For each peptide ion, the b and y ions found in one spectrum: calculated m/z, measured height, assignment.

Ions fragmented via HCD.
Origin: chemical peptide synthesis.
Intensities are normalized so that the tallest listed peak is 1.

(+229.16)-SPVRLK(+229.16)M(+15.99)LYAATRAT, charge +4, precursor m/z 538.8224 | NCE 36
120.066 (0.35) y1+
191.103 (0.19) y2+
317.202 (0.39) b1+
335.216 (0.33) b4++
347.204 (0.07) y3+
380.594 (0.07) b6+++
429.605 (0.09) b7+++
448.251 (0.17) y4+
467.300 (0.09) b8+++
513.323 (0.35) b3+
519.289 (0.63) y5+
521.655 (0.13) b9+++
545.334 (0.24) b10+++
547.322 (0.04) y12+++
569.013 (0.26) b11+++
590.326 (1.00) y6+
602.695 (0.24) b12+++
612.696 (0.13) y14+++
654.729 (0.13) b13+++
685.887 (0.07) y10++
742.429 (0.09) y11++
753.389 (0.54) y7+
866.473 (0.17) y8+

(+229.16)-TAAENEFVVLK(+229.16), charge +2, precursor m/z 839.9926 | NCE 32
331.218 (0.45) b1+
376.276 (1.00) y1+
402.255 (0.44) b2+
473.292 (0.36) b3+
489.360 (0.78) y2+
588.428 (0.60) y3+
602.335 (0.40) b4+
687.497 (0.25) y4+
716.378 (0.19) b5+
834.565 (0.23) y5+
845.420 (0.37) b6+
963.608 (0.08) y6+
992.489 (0.33) b7+
1077.651 (0.15) y7+
1091.557 (0.34) b8+
1190.625 (0.29) b9+
1206.693 (0.09) y8+
1277.730 (0.11) y9+
1303.710 (0.14) b10+
1348.767 (0.12) y10+

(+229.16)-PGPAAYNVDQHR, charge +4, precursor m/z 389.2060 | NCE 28
156.593 (0.08) y2++
175.119 (0.39) y1+
220.622 (0.11) y3++
278.135 (0.09) y4++
312.178 (0.28) y2+
327.670 (0.11) y5++
384.691 (0.06) y6++
440.236 (0.67) y3+
537.260 (0.04) y9++
555.263 (1.00) y4+
654.332 (0.20) y5+
768.375 (0.14) y6+

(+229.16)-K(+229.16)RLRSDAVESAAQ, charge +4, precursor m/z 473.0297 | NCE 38
147.076 (0.65) y1+
218.114 (0.14) y2+
338.243 (0.02) b4+++
372.268 (0.01) b2++
405.596 (0.52) b6+++
429.275 (0.15) b7+++
462.298 (0.13) b8+++
505.312 (0.75) b9+++
506.861 (0.01) b4++
534.323 (1.00) b10+++
558.002 (0.46) b11+++
581.681 (0.09) b12+++
607.890 (0.14) b6++
643.409 (0.06) b7++
692.943 (0.06) b8++
757.464 (0.19) b9++
800.980 (0.18) b10++
836.499 (0.07) b11++

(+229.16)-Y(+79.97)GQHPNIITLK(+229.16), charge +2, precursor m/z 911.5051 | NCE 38
376.276 (1.00) y1+
473.200 (0.26) b1+
489.360 (0.37) y2+
503.721 (0.21) b6++
530.221 (0.20) b2+
560.263 (0.05) b7++
590.407 (0.64) y3+
658.280 (0.73) b3+
703.492 (0.30) y4+
795.339 (0.85) b4+
816.576 (0.07) y5+
930.619 (0.08) y6+
1006.435 (0.14) b6+
1027.671 (0.65) y7+
1119.519 (0.11) b7+
1164.730 (0.06) y8+
1232.603 (0.06) b8+

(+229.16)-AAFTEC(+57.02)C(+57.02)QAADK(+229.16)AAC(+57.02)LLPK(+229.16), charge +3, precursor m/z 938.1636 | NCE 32
301.207 (0.17) b1+
372.244 (0.14) b2+
376.276 (0.12) y1+
473.328 (1.00) y2+
519.313 (0.13) b3+
586.413 (0.17) y3+
620.361 (0.06) b4+
679.933 (0.60) y8++
699.497 (0.04) y4+
737.447 (0.06) y9++
749.403 (0.09) b5+
772.965 (0.05) y10++
808.484 (0.07) y11++
859.527 (0.08) y5+
872.513 (0.03) y12++
906.445 (0.27) b12++
909.434 (0.07) b6+
930.564 (0.13) y6+
941.963 (0.16) b13++
977.482 (0.08) b14++
1001.602 (0.08) y7+
1032.544 (0.04) y14++
1057.497 (0.13) b15++
1097.065 (0.04) y15++
1114.039 (0.19) b16++
1147.589 (0.07) y16++
1170.581 (0.18) b17++
1197.523 (0.03) b8+
1221.123 (0.05) y17++
1256.642 (0.04) y18++
1454.624 (0.09) b11+

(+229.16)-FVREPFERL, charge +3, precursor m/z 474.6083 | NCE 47
132.102 (0.05) y1+
288.203 (0.18) y2+
316.708 (0.32) b3++
377.239 (1.00) b1+
381.229 (0.15) b4++
417.246 (0.06) y3+
429.755 (0.11) b5++
476.307 (0.35) b2+
503.290 (0.04) b6++
523.293 (0.01) y8++
564.314 (0.14) y4+
567.811 (0.05) b7++
661.367 (0.19) y5+
790.409 (0.02) y6+

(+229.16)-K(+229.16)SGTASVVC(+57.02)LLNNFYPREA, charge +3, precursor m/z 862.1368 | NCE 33
375.199 (0.09) y3+
416.768 (0.11) b4++
452.287 (0.18) b5++
472.251 (0.57) y4+
495.803 (0.84) b6++
545.337 (0.87) b7++
594.871 (0.84) b8++
635.315 (0.23) y5+
674.887 (1.00) b9++
731.429 (0.54) b10++
782.383 (0.23) y6+
787.971 (0.32) b11++
844.992 (0.18) b12++
896.426 (0.19) y7+
902.014 (0.20) b13++
975.548 (0.18) b14++
990.598 (0.09) b6+
1010.469 (0.45) y8+
1057.079 (0.08) b15++
1089.667 (0.16) b7+
1123.553 (0.39) y9+
1188.735 (0.13) b8+
1236.637 (0.12) y10+
1348.766 (0.05) b9+
1396.668 (0.25) y11+
1495.736 (0.10) y12+

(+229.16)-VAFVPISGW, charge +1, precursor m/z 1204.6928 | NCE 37
205.097 (0.03) y1+
262.119 (0.02) y2+
329.239 (0.22) b1+
349.151 (0.02) y3+
400.276 (0.59) b2+
547.344 (1.00) b3+
559.287 (0.04) y5+
646.413 (0.33) b4+
743.465 (0.01) b5+
856.549 (0.02) b6+

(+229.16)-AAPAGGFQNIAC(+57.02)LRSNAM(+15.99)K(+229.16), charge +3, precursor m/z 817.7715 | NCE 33
301.207 (0.53) b1+
372.244 (1.00) b2+
376.276 (0.19) y1+
469.297 (0.02) b3+
476.266 (0.01) y6++
523.311 (0.03) y2+
532.808 (0.02) y7++
540.334 (0.08) b4+
594.348 (0.02) y3+
597.356 (0.04) b5+
648.342 (0.03) y9++
654.377 (0.08) b6+
708.391 (0.02) y4+
761.905 (0.02) y11++
795.423 (0.07) y5+
801.446 (0.08) b7+
828.946 (0.03) b14++
929.504 (0.05) b8+
951.524 (0.04) y6+
956.490 (0.02) y15++
1038.519 (0.03) b18++
1040.535 (0.09) y17++
1043.547 (0.04) b9+
1076.054 (0.03) y18++
1156.631 (0.02) b10+

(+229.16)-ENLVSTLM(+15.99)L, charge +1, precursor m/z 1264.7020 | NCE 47
359.213 (0.69) b1+
473.256 (1.00) b2+
586.340 (0.33) b3+
685.408 (0.12) b4+
772.440 (0.04) b5+
873.488 (0.01) b6+